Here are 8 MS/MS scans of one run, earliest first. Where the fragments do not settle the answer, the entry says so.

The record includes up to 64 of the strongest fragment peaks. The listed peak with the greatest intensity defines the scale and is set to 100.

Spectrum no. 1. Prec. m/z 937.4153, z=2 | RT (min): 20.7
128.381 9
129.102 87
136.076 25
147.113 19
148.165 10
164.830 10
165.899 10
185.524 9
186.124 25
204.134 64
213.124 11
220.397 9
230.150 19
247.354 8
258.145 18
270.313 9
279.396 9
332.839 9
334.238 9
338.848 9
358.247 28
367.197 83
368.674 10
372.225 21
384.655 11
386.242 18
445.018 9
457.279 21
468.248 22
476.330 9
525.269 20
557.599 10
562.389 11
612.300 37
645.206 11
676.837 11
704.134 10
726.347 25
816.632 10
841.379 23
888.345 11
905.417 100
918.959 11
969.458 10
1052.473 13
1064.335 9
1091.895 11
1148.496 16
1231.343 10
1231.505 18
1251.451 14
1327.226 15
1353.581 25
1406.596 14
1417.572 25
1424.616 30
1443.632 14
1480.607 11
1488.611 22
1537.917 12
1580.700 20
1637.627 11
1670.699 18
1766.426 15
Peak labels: 147.11 y1 | 204.13 y2 | 367.20 y3 | 468.25 y4 | 525.27 y5 | 612.30 y6 | 726.35 y7 | 841.38 y8 | 1231.51 y11 | 1417.57 y13 | 1488.61 y14 | 230.15 b2 | 386.24 b4 | 457.28 b5 | 905.42 b9 | 1148.50 b11 | 1406.60 b14 | 1670.70 b16 | 129.10 y1-18 | 186.12 y2-18 | 1052.47 y10-64 | 1580.70 y16-64 | 213.12 b2-17 | 358.25 a4 | 258.15 TGV internal | 136.08 Y immonium
Best match: KTGVAGEDM(+15.99)QDNSGTYGK (confident, 99%)

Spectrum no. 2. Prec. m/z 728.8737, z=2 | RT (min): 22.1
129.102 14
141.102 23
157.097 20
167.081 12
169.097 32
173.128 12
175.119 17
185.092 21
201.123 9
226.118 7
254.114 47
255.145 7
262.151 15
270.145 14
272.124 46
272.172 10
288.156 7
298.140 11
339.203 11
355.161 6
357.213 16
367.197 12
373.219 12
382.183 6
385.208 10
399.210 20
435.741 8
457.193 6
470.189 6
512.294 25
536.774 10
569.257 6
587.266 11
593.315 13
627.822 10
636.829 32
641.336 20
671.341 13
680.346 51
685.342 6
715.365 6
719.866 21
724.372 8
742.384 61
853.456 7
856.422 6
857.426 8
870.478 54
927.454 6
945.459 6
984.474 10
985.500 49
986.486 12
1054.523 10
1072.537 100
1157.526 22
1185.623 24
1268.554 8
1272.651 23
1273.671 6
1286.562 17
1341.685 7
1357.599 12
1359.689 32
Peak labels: 175.12 y1 | 262.15 y2 | 399.21 y3 | 512.29 y4 | 641.34 y5 | 742.38 y6 | 870.48 y7 | 435.74 y7^2 | 985.50 y8 | 1072.54 y9 | 536.77 y9^2 | 1185.62 y10 | 593.32 y10^2 | 1272.65 y11 | 636.83 y11^2 | 1359.69 y12 | 680.35 y12^2 | 185.09 b2 | 272.12 b3 | 385.21 b4 | 587.27 b6 | 715.37 b7 | 945.46 b9 | 382.18 y3-17 | 724.37 y6-18 | 853.46 y7-17 | 1054.52 y9-18 | 627.82 y11-18^2 | 1341.69 y12-18 | 671.34 y12-18^2 | 167.08 b2-18 | 254.11 b3-18 | 367.20 b4-18 | 569.26 b6-18 | 157.10 a2 | 357.21 a4 | 719.87 p-18^2 | 173.13 SL-28 internal | 201.12 SL internal | 270.15 SSL-18 internal | 288.16 SSL internal
Best match: PSSLSDKTQ(+0.98)LHSR (confident, 99%)

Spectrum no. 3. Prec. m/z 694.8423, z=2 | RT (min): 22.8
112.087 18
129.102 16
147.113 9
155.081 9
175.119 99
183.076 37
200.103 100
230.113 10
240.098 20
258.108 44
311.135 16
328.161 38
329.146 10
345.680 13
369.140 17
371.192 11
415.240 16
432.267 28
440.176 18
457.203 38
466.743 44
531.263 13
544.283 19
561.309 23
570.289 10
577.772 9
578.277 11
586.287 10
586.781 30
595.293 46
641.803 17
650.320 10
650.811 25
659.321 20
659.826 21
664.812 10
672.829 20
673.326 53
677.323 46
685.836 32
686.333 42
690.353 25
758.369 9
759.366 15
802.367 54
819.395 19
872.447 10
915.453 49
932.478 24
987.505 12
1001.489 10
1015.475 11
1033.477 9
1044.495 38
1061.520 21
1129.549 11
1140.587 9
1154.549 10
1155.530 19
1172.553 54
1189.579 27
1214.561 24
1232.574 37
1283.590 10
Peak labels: 175.12 y1 | 432.27 y3 | 561.31 y4 | 690.35 y5 | 345.68 y5^2 | 819.40 y6 | 932.48 y7 | 466.74 y7^2 | 1061.52 y8 | 531.26 y8^2 | 1189.58 y9 | 595.29 y9^2 | 659.32 y10^2 | 200.10 b2 | 328.16 b3 | 457.20 b4 | 570.29 b5 | 1214.56 b10 | 415.24 y3-17 | 544.28 y4-17 | 673.33 y5-17 | 802.37 y6-17 | 915.45 y7-17 | 1044.50 y8-17 | 1172.55 y9-17 | 586.29 y9-18^2 | 586.78 y9-17^2 | 650.32 y10-18^2 | 650.81 y10-17^2 | 183.08 b2-17 | 311.14 b3-17 | 440.18 b4-17 | 685.84 p-18^2 | 686.33 p-17^2 | 230.11 QE-28 internal | 240.10 QE-18 internal | 258.11 QE internal | 371.19 QEL internal | 112.09 R-17 immonium | 659.83 y10^2 M+1
Best match: AQQELEEQ(+0.98)TRR (confident, 99%)

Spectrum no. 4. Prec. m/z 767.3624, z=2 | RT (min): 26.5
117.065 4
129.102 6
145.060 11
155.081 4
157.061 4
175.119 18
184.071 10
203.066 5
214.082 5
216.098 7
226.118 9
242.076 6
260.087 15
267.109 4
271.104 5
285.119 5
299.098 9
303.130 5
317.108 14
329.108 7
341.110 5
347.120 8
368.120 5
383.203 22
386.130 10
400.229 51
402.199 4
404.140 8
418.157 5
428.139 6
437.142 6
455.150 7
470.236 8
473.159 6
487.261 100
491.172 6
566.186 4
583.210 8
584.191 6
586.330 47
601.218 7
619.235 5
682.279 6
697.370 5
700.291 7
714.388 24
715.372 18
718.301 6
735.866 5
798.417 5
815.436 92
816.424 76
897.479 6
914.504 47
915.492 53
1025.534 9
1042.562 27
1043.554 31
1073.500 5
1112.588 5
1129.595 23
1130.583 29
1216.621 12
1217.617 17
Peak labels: 175.12 y1 | 400.23 y3 | 487.26 y4 | 586.33 y5 | 714.39 y6 | 815.44 y7 | 914.50 y8 | 1042.56 y9 | 1129.60 y10 | 1216.62 y11 | 145.06 b2 | 317.11 b4 | 404.14 b5 | 491.17 b6 | 619.24 b7 | 718.30 b8 | 383.20 y3-17 | 470.24 y4-17 | 897.48 y8-17 | 1025.53 y9-17 | 184.07 b3-18 | 299.10 b4-18 | 386.13 b5-18 | 473.16 b6-18 | 601.22 b7-18 | 700.29 b8-18 | 117.07 a2 | 203.07 DS internal | 216.10 SQ internal | 226.12 PQ internal | 242.08 SGD-18 internal | 260.09 SGD internal | 285.12 SSQ-18 internal | 303.13 SSQ internal | 347.12 SGDS internal | 402.20 SSQV internal | 418.16 DSSQ internal | 1217.62 y11 M+1
Best match: GSGDSSQVTQVSPQR with an M+1 precursor (possible, 60%); GSGDSSQVTQ(+0.98)VSPQR (unlikely, 25%)

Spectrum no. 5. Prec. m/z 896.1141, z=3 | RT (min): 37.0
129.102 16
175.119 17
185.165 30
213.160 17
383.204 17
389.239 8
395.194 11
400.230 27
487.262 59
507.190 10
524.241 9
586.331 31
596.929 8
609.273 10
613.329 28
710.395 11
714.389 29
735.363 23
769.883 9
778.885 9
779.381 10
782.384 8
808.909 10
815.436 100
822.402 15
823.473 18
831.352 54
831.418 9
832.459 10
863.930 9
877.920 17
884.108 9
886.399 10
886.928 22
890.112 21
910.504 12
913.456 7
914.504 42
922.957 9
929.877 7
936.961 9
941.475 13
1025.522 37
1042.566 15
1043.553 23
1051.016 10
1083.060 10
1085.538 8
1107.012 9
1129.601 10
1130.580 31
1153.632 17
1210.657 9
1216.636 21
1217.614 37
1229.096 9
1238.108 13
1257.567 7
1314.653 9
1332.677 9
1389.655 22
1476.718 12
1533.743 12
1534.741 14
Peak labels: 175.12 y1 | 400.23 y3 | 487.26 y4 | 586.33 y5 | 714.39 y6 | 815.44 y7 | 914.50 y8 | 1043.55 y9 | 1130.58 y10 | 1217.61 y11 | 1389.66 y13 | 1476.72 y14 | 1533.74 y15 | 831.42 y16^2 | 782.38 y22^3 | 213.16 b2 | 613.33 b5 | 710.40 b6 | 823.47 b7 | 910.50 b8 | 1025.52 b9 | 1153.63 b10 | 1210.66 b11 | 735.36 b14^2 | 778.89 b15^2 | 822.40 b16^2 | 886.93 b17^2 | 1051.02 b20^2 | 383.20 y3-17 | 1314.65 y12-18 | 1229.10 y23-17^2 | 769.88 b15-18^2 | 877.92 b17-18^2 | 185.17 a2 | 890.11 p-18^3 | 779.38 b15^2 M+1 | 1534.74 y15 M+1
Best match: VLEDRPLSDKGSGDSSQ(+0.98)VTQVSPQR (confident, 99%)

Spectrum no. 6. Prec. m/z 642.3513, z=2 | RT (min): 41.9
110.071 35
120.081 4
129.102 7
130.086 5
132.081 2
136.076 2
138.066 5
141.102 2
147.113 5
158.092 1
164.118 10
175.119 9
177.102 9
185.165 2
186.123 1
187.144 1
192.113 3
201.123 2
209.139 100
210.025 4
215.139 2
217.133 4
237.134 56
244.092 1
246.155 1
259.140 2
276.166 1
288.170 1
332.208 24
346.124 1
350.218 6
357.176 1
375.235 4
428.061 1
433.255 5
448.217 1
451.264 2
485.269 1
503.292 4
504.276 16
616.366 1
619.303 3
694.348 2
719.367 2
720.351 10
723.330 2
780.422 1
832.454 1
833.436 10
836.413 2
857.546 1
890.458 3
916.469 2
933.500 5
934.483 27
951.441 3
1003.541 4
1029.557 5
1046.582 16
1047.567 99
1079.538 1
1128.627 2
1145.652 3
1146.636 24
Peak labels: 175.12 y1 | 276.17 y2 | 375.24 y3 | 504.28 y4 | 619.30 y5 | 720.35 y6 | 833.44 y7 | 934.48 y8 | 1047.57 y9 | 1146.64 y10 | 237.13 b2 | 350.22 b3 | 451.26 b4 | 780.42 b7 | 158.09 y1-17 | 259.14 y2-17 | 916.47 y8-18 | 1029.56 y9-18 | 1128.63 y10-18 | 332.21 b3-18 | 433.26 b4-18 | 209.14 a2 | 187.14 LT-28 internal | 201.12 VT internal | 215.14 LT internal | 346.12 TDQ(+0.98) internal | 110.07 H immonium
Best match: HVLTLTDQ(+0.98)VTR (confident, 99%)

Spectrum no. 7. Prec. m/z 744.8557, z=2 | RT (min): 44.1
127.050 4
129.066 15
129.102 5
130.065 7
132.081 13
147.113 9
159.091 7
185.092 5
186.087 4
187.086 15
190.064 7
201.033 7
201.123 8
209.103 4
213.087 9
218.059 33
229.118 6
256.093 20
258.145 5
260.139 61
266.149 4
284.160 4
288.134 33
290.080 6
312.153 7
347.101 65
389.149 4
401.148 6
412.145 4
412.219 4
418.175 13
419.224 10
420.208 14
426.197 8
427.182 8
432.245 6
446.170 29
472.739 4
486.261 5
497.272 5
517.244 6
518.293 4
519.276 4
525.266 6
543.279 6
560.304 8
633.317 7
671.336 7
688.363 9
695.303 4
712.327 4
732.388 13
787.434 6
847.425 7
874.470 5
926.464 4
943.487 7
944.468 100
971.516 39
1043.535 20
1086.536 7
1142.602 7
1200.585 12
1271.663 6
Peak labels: 147.11 y1 | 420.21 y4 | 519.28 y5 | 633.32 y6 | 732.39 y7 | 944.47 y9 | 472.74 y9^2 | 1043.54 y10 | 1142.60 y11 | 218.06 b2 | 347.10 b3 | 446.17 b4 | 129.10 y1-18 | 258.15 y2-18 | 926.46 y9-18 | 190.06 a2 | 418.18 a4 | 185.09 PD-28 internal | 201.12 EV-28 internal | 213.09 PD internal | 229.12 EV internal | 290.08 C(+57.02)E internal | 312.15 VPD internal | 389.15 C(+57.02)EV internal | 426.20 PDVN internal | 525.27 PDVNV internal
Best match: GC(+57.02)EVVPDVNVSGQ(+0.98)K (likely, 65%); GC(+57.02)EVVPDVN(+0.98)VSGQK (unlikely, 30%)

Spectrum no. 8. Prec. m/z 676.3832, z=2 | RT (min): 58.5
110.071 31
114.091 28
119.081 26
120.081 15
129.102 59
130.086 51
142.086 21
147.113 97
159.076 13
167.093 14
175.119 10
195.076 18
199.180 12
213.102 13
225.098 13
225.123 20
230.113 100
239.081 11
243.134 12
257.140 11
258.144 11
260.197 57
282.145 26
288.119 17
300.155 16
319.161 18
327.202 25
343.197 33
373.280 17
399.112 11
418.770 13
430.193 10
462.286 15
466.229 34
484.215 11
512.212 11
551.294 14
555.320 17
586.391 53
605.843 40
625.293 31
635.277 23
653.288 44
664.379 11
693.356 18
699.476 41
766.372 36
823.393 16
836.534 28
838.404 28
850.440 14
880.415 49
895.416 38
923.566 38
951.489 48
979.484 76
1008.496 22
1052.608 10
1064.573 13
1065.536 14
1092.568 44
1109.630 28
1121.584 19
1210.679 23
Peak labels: 147.11 y1 | 260.20 y2 | 373.28 y3 | 586.39 y6 | 699.48 y7 | 836.53 y8 | 418.77 y8^2 | 923.57 y9 | 462.29 y9^2 | 1052.61 y10 | 1109.63 y11 | 555.32 y11^2 | 1210.68 y12 | 605.84 y12^2 | 142.09 b1 | 243.13 b2 | 300.16 b3 | 653.29 b6 | 766.37 b7 | 823.39 b8 | 880.42 b9 | 979.48 b10 | 1092.57 b11 | 129.10 y1-18 | 130.09 y1-17 | 225.12 b2-18 | 282.15 b3-18 | 635.28 b6-18 | 114.09 a1 | 625.29 a6 | 951.49 a10 | 1064.57 a11 | 159.08 TG internal | 225.10 SH internal | 288.12 TGE internal | 327.20 IGGV internal | 110.07 H immonium
Best match: (+42.01)-VTGESHIGGVLLK (confident, 99%)

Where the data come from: The sample analysed here came from Homo sapiens. Recorded for this sample: clinical group: histologically normal; time: adult; material: platelets; extract: SDS-PAGE gel protein fractionation; method: gel fractionation, LTQ Orbitrap Elite; fraction: 08. The digesting enzyme was trypsin. The experiment used HCD for fragmentation.